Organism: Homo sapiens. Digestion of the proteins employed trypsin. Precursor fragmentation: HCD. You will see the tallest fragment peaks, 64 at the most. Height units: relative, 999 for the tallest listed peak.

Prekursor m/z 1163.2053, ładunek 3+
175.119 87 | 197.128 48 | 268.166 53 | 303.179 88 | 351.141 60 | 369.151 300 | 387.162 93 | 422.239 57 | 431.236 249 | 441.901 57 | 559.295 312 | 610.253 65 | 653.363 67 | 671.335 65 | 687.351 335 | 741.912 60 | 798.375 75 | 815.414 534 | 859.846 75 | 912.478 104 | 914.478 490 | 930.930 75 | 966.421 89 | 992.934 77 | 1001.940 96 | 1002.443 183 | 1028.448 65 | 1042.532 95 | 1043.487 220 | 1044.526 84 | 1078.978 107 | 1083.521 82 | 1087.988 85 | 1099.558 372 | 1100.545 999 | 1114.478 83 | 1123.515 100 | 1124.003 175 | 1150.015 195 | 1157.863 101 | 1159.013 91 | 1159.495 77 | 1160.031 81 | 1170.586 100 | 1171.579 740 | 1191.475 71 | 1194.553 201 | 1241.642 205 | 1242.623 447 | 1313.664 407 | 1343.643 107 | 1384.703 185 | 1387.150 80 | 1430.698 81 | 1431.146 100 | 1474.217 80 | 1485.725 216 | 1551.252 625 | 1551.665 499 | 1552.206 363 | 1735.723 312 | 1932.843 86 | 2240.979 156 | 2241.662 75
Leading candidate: GGAGGSPGSSSGSGSSREDSAPVATAAAAGQ(+0.98)VQQQQQR
Match probability: 0.99
Matched intensity: 72%
Bonds covered: 21 of 37
Source protein: Protein phosphatase 1 regulatory subunit 14C (PPP1R14C, Q8TAE6)
Residues: 28-65
Taxon: Homo sapiens
Order taken from the database: G1-S6, P7-G8, G12-S20, P22-V23, G30-Q31
Annotated peaks: 1100.545 is y9; 1171.579 is y10; 1551.252 is y32 2+; 815.414 is y6; 914.478 is y7; 1242.623 is y11; 1313.664 is y12; 687.351 is y5; 559.295 is y4; 1735.723 is b21; 369.151 is b6-H2O; 431.236 is y3; 1485.725 is y14; 1194.553 is b29 2+; 1150.015 is b28-H2O 2+; 1384.703 is y13; 1002.443 is b24 2+ iso1; 1343.643 is y27 2+; 1078.978 is b26-H2O 2+; 912.478 is y18 2+; 1123.515 is b27 2+; 1001.940 is b24 2+; 387.162 is b6; 1159.013 is b28 2+; 966.421 is b23 2+; 303.179 is y2; 175.119 is y1; 1087.988 is b26 2+; 1114.478 is b27-H2O 2+; 1083.521 is y9-NH3; 1430.698 is y29 2+; 1387.150 is y28 2+; 1474.217 is y30 2+; 992.934 is b24-H2O 2+; 859.846 is b21-NH3 2+; 798.375 is y6-NH3; 610.253 is b9-H2O; 268.166 is int(APV); 197.128 is int(PV)